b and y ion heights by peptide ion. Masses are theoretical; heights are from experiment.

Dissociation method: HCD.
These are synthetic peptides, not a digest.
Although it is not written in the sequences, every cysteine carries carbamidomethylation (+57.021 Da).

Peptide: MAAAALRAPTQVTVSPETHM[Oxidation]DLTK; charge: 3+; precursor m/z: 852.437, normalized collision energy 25
147.113 5 y1
203.085 22 b2
248.160 8 y2
274.122 25 b3
345.159 13 b4
361.245 6 y3
416.196 15 b5
431.210 3 y7^2+
476.271 7 y4
529.280 8 b6
541.792 34 b11^2+
544.258 59 y9^2+
587.774 48 y10^2+
591.327 36 b12^2+
623.307 6 y5
637.308 15 y11^2+
641.850 48 b13^2+
685.381 14 b7
687.832 17 y12^2+
691.385 10 b14^2+
734.901 29 b15^2+
737.366 5 y13^2+
756.419 18 b8
760.366 8 y6
861.413 12 y7
954.519 9 b10
1014.015 5 y18^2+
1070.557 8 y19^2+
1082.578 15 b11
1087.509 100 y9
1098.033 7 b21^2+
1106.076 9 y20^2+
1141.594 13 y21^2+
1154.575 9 b22^2+
1174.541 71 y10
1177.113 18 y22^2+
1181.646 19 b12
1205.099 6 b23^2+
1212.631 6 y23^2+
1273.609 24 y11
1282.694 10 b13
1374.657 21 y12
1381.762 15 b14
1468.794 15 b15

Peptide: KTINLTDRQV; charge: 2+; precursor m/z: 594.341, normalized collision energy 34
118.086 3 y1
230.150 23 b2
246.145 3 y2
343.234 13 b3
402.246 40 y3
423.227 1 y7^2+
457.277 3 b4
471.772 7 b8^2+
517.273 16 y4
535.801 12 b9^2+
570.361 6 b5
618.321 71 y5
671.409 1 b6
731.405 45 y6
786.436 6 b7
845.448 100 y7
958.532 93 y8
1059.579 89 y9

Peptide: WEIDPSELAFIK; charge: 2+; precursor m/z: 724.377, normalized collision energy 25
147.113 6 y1
260.197 5 y2
316.129 100 b2
407.265 6 y3
429.213 12 b3
452.761 11 y8^2+
478.302 5 y4
510.274 1 y9^2+
544.240 19 b4
566.816 1 y10^2+
591.386 4 y5
641.293 1 b5
720.429 1 y6
807.461 4 y7
857.368 1 b7
904.514 80 y8
970.452 1 b8
1019.541 47 y9
1041.489 1 b9
1132.625 71 y10
1188.557 1 b10
1261.667 11 y11
1301.641 1 b11

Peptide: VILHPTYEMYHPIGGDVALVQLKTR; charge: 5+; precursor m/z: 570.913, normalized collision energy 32
175.119 39 y1
213.160 32 b2
259.176 4 y4^2+
276.167 16 y2
323.206 8 y5^2+
326.244 4 b3
372.740 26 y6^2+
404.262 32 y3
429.282 16 y7^2+
463.303 11 b4
464.801 22 y8^2+
489.628 21 y14^3+
514.335 5 y9^2+
517.346 46 y4
532.274 4 b13^3+
535.314 8 y15^3+
551.282 4 b14^3+
628.870 36 y12^2+
633.349 16 y17^3+
645.404 100 y5
676.363 14 y18^3+
685.412 18 y13^2+
730.717 11 y19^3+
733.938 71 y14^2+
744.473 59 y6
764.400 10 y20^3+
796.751 73 y21^3+
802.468 19 y15^2+
857.557 32 y7
883.999 5 y16^2+
912.443 21 b16^2+
928.594 20 y8
953.509 4 b8
961.977 6 b17^2+
1014.041 8 y18^2+
1095.572 13 y19^2+
1146.096 7 y20^2+
1247.613 6 b10
1256.732 21 y12
1466.869 8 y14

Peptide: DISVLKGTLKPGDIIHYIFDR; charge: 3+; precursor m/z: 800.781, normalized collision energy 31
175.119 62 y1
229.118 46 b2
316.150 38 b3
415.219 39 b4
425.714 47 y6^2+
437.214 10 y3
482.256 10 y7^2+
528.303 9 b5
538.798 15 y8^2+
550.298 25 y4
662.877 17 b13^2+
673.349 100 y11^2+
713.362 47 y5
737.396 16 y12^2+
814.467 15 b8
844.462 24 y14^2+
844.491 24 b16^2+
850.421 85 y6
872.973 75 y15^2+
927.551 9 b9
937.020 68 y16^2+
963.505 34 y7
993.562 40 y17^2+
1043.096 9 y18^2+
1055.646 13 b10
1076.589 24 y8
1086.612 22 y19^2+
1113.612 14 b20^2+
1345.690 69 y11